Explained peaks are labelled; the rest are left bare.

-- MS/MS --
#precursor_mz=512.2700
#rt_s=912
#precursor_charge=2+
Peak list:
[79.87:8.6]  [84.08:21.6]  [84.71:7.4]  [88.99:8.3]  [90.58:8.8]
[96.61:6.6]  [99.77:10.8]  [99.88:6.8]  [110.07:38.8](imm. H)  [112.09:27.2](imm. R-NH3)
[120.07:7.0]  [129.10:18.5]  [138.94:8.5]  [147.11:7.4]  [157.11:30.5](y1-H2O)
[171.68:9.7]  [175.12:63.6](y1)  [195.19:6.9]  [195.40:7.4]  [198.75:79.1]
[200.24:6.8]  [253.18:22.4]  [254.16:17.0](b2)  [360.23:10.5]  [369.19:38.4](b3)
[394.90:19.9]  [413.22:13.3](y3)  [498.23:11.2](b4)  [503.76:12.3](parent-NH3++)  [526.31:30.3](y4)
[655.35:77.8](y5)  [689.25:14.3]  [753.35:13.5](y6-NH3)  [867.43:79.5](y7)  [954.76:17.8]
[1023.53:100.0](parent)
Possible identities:
1) RPDEIHTR, probability 0.99
Chemical formula: C42H70N16O14
Theoretical neutral mass: 1022.5257 Da
Precursor mass error: -0.3 ppm
Matched intensity: 64%
Backbone bonds with an ion: 6 of 7
Organism: Schistosoma mansoni
Observed mass: 1022.525 Da

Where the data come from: Sampled organism(s): Schistosoma mansoni. Experimental condition: material: esophageal fragment; time: adult, 45 days after mouse infection. The protein sample was treated with trypsin for digestion.